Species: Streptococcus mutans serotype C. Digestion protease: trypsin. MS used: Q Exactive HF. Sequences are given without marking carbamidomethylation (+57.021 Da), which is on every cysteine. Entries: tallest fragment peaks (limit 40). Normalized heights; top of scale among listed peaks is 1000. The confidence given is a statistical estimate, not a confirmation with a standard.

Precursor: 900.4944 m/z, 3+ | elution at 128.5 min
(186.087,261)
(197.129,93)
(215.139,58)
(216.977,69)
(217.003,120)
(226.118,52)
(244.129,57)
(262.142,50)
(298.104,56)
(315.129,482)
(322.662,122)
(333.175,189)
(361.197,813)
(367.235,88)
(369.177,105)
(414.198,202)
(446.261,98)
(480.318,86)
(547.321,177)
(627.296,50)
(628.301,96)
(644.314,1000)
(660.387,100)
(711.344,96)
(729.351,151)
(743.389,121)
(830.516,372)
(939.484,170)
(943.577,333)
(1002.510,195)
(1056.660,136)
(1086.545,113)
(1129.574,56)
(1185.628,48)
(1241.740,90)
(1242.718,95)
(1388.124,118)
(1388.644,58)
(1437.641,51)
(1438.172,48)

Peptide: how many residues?
Number of residues: 27.

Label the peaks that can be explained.
262.142: y2+ +DK, 333.175: y3+ +A, 446.261: y4+ +I, 660.387: y6+ +IT, 943.577: y9+ +LGL, 1056.660: y10+ +L, 1241.740: y12+ +GQ, 244.129: b3+ +AAT, 628.301: b7+, 729.351: b8+ +T, 939.484: b10+ +PI, 1086.545: b11+ +F, 1185.628: b12+ +V, 226.118: b3-H2O+, 711.344: b8-H2O+, 414.198: internal DGQL

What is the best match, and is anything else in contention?
* AATAQGQTPIFVASDGQLLGLITIADK (confidence 99%)

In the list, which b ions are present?
b3, b7, b8, b10, b11 and b12.

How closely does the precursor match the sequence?
The m/z calculates to 900.4920, so the error is +2.7 ppm.

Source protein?
Copper-exporting P-type ATPase (IGS65_005740, A0AAX1K0A7), residues 534 to 560 (not unique: other genes encoding it, 1).